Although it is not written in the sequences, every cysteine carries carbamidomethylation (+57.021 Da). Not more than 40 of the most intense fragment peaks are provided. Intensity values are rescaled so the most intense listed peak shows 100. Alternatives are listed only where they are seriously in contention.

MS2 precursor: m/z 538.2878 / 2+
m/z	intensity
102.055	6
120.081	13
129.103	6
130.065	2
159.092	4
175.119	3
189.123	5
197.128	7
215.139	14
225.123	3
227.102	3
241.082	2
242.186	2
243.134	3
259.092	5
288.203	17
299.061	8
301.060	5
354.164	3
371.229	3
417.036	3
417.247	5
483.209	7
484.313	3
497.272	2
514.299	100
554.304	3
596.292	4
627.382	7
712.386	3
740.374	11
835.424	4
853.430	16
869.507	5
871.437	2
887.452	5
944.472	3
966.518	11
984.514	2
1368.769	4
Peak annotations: {"120.081": "imm F", "159.092": "imm W", "189.123": "y2", "554.304": "b6", "887.452": "b8", "944.472": "b9"}
Proposed sequence: RGGVPSWFGL (prob. 0.90)
Chemical formula: C51H74N14O12
Error: -0.0 ppm
Intensity explained: 11%
Bond coverage: 3 of 9
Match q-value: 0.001
Organism: Homo sapiens
Measured neutral mass: 1074.561 Da
Stretches of unproven order: R1-S6, W7-F8

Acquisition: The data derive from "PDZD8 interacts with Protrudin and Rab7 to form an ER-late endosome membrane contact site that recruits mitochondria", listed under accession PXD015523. The origin of the sample is Homo sapiens. DSP-crosslinked HCT116 lysates; antibody pull-down on protein G magnetic beads, on-column trypsin digestion, C18 StageTips; 50 cm PepMap column, 140 min gradient, Q Exactive Plus, data-dependent top-10 HCD; MaxQuant/Andromeda peak lists. Sample conditions: strain: HCT116; material: cells; treatment: DSP crosslinking; extract: immunoprecipitation, on-bead tryptic digest. The protease used was trypsin. The mass spectrometer was Q Exactive Plus. Charge deconvolution was applied to those fragments whose charge was readable.